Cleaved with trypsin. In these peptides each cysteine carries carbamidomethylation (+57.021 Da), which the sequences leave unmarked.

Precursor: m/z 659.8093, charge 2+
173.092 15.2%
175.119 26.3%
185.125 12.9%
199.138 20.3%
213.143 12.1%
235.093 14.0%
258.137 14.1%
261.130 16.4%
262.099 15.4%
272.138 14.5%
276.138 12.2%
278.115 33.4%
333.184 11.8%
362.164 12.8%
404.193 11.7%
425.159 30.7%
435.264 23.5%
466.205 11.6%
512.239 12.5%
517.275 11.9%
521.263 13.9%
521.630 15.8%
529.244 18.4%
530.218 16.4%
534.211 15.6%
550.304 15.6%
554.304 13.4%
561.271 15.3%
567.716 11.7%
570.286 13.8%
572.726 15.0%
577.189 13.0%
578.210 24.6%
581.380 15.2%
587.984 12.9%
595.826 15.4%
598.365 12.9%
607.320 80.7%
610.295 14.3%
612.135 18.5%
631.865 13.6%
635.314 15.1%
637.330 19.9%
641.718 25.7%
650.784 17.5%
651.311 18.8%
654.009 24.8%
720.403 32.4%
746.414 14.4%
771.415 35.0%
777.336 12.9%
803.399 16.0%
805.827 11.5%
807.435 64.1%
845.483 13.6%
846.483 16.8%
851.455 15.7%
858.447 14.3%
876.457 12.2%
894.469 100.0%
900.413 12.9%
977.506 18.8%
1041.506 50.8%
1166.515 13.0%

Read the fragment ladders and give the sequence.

The neutral mass is 1317.604 Da for the 2+ precursor at m/z 659.8093.

Series: y; read from: C-terminus; start: water plus a proton (19.018):
y1 175.119: +156.101 = R
y3 435.264: +260.145 = a gap that may be F + L/I (this step gives no order)
y4 550.304: +115.040 = D
y5 607.320: +57.016 = G
y6 720.403: +113.083 = L/I
y7 807.435: +87.032 = S
y8 894.469: +87.034 = S
y9 1041.506: +147.037 = M(+15.99)
Last y ion to MH+: 277.11 = a gap that may be N + Y (this step gives no order)

These steps get as far as <gap 277.11>M[Oxidation]SSLGD<gap 260.145>R, leaving the gaps open. Mass does not tell L from I, so L stands for either.

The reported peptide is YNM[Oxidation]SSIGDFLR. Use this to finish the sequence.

277.11: YN, 277.106 by calculation
260.145: FL, 260.152 by calculation
The peptide's calculated mass is 1317.602 Da.

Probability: 99%
Ions assigned:
175.12	y1 +R
435.26	y3 +FL
550.30	y4 +D
607.32	y5 +G
720.40	y6 +I
807.44	y7 +S
894.47	y8 +S
1041.51	y9 +M[Oxidation]
521.26	y9^2
278.12	b2 +YN
876.46	y8-H2O
977.51	y9-CH4SO